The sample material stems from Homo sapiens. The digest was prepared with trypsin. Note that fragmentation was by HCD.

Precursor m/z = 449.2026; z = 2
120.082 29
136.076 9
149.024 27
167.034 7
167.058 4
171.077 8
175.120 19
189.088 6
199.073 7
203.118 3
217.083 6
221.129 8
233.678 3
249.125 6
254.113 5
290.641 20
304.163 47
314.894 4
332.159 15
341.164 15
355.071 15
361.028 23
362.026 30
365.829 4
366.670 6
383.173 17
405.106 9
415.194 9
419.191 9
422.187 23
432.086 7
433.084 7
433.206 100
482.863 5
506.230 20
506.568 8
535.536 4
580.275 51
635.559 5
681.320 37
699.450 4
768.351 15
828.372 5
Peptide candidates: {"ESTFEER": "99%"}
Calculated mass: 896.3876 Da | Error: +3.4 ppm | Backbone bonds with an ion: 6 of 6 | Protein: Heparanase (HPSE, Q9Y251) | Residues: 109-115 | Taxon: Homo sapiens | Observed mass: 896.391 Da
Labelled peaks: y(1) (175.120); y(2) (304.163); y(3) (433.206); y(4) (580.275); y(4)(2+) (290.641); y(5) (681.320); y(5)(2+) (341.164); y(6) (768.351); b(2) (217.083); y(3)-18 (415.194); y(5)-18(2+) (332.159); b(2)-18 (199.073); a(2) (189.088); internal TF-28 (221.129); internal TF (249.125); immonium F (120.082)